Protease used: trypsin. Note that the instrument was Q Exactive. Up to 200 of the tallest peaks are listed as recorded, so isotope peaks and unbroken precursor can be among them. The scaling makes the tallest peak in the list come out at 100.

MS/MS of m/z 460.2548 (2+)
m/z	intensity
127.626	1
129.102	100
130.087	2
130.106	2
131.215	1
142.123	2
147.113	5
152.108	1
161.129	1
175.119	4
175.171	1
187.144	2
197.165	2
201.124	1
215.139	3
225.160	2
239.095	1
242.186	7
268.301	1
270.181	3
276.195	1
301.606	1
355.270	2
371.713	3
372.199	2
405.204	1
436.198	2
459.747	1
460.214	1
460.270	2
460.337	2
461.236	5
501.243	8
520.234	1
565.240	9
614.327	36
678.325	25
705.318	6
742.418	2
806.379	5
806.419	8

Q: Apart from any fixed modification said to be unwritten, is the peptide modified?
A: Yes, specifically oxidation on M6.

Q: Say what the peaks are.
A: 175.119 y1 +R, 436.198 y3 +NM(ox), 565.240 y4 +E, 678.325 y5 +I, 806.419 y6 +K, 242.186 b2 +IK, 355.270 b3 +I, 372.199 y3-64, 501.243 y4-64, 614.327 y5-64, 742.418 y6-64, 225.160 b2-17

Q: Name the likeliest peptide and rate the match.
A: {"IKIENM(ox)R": "99%"}

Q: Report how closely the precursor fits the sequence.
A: The expected m/z is 460.2551, making the error -0.7 ppm.

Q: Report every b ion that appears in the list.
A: b2 and b3.

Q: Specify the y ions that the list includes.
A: y1, y3, y4, y5 and y6.

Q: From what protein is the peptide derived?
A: Protein YloV (yloV, O34751), residues 307 to 313.